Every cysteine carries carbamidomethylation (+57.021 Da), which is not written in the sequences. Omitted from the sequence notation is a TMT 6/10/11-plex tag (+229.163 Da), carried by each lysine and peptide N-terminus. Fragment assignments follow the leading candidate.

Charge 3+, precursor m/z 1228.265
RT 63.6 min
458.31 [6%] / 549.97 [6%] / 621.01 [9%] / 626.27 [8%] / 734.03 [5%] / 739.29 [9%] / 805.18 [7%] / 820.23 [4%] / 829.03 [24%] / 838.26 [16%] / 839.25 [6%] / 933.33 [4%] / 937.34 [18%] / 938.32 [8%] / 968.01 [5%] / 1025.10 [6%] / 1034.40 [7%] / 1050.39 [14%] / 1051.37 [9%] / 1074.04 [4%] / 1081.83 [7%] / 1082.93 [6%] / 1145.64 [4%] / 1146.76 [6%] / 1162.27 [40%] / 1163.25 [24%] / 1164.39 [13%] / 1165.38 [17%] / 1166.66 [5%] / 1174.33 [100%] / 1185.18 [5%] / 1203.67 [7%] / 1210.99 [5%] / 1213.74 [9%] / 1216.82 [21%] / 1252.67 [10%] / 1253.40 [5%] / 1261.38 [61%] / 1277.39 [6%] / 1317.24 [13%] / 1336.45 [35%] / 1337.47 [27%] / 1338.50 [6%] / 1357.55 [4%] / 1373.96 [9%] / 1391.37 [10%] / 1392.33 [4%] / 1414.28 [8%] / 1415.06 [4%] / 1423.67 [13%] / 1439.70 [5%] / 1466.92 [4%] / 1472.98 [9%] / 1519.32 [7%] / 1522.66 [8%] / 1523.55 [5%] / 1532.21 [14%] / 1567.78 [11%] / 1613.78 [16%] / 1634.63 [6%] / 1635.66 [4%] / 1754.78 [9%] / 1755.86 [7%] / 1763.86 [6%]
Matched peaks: 549.97 [y4], 621.01 [y5], 734.03 [y6], 739.29 [b5], 805.18 [y7], 820.23 [b6-H2O], 838.26 [b6], 839.25 [b6 isotope], 933.33 [y8], 937.34 [b7], 938.32 [b7 isotope], 1034.40 [y9], 1050.39 [b8], 1051.37 [b8 isotope], 1162.27 [y11], 1163.25 [y11 isotope], 1165.38 [y21-NH3 2+ or y21-H2O 2+], 1174.33 [y21 2+], 1261.38 [b21 2+], 1277.39 [y12], 1317.24 [y24 2+], 1336.45 [b11], 1337.47 [b11 isotope], 1373.96 [y25 2+], 1391.37 [y13], 1392.33 [y13 isotope], 1439.70 [b25 2+], 1472.98 [y27 2+], 1519.32 [y14], 1522.66 [b27-H2O 2+], 1532.21 [b27 2+], 1634.63 [b14], 1635.66 [b14 isotope], 1754.78 [b31 2+]
Interpretation: NNPAIVVIGNN(deam)GQINYDHQNDGATQALASCQR
Conf.: good
Modifications: deamidation on N11
Formula: C150[13C]4H245N48[15N]O54S
Explained intensity: 69%
Measured neutral mass: 3681.773 Da
Order taken from the database: N1-I5, G9-N11, G12-I14, N15-H18, G22-A23, S29-Q31

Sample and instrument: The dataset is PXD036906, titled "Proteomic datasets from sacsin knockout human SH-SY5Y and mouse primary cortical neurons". The biological material was derived from Mus musculus. The peptides result from digestion with trypsin. MS2 fragmentation method: CID. Fragment masses are of low resolution, good to about 0.5 m/z.